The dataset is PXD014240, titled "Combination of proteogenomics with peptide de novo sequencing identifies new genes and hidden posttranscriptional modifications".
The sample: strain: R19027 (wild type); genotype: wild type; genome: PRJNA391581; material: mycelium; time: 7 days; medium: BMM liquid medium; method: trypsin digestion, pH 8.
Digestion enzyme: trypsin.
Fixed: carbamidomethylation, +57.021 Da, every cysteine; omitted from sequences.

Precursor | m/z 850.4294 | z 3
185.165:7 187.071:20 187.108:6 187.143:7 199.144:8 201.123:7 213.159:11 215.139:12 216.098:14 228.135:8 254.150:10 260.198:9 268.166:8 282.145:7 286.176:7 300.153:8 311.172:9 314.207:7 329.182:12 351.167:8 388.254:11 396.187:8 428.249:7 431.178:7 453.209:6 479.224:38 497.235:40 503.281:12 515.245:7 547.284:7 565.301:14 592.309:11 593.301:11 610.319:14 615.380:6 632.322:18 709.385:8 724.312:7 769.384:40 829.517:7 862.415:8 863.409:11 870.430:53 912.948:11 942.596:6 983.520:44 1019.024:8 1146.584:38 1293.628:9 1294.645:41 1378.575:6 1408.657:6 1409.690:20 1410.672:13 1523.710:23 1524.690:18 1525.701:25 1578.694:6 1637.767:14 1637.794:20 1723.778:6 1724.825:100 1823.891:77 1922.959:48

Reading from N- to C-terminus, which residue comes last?
K = lysine.

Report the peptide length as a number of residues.
The peptide is 22 residues long.

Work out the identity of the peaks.
260.198 y2 +LK, 388.254 y3 +Q, 503.281 y4 +D, 632.322 y5 +E, 769.384 y6 +H, 870.430 y7 +T, 983.520 y8 +L, 1146.584 y9 +Y, 1293.628 y10 +F, 1408.657 y11 +D, 1523.710 y12 +D, 862.415 y14^2 +SI, 187.071 b2 +EG, 300.153 b3 +L, 515.245 b5 +NT, 282.145 b3-H2O, 396.187 b4-H2O, 497.235 b5-H2O, 610.319 b6-H2O, 709.385 b7-H2O, 268.166 internal-VVS-H2O, 286.176 internal-VVS, 311.172 internal-LNT-H2O, 314.207 internal-TLV, 329.182 internal-LNT, 428.249 internal-NTLV, 431.178 internal-SIDD

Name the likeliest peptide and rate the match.
#1 EGLNTLVVSIDDFYLTHEDQLK, 0.99

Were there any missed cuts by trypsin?
None present.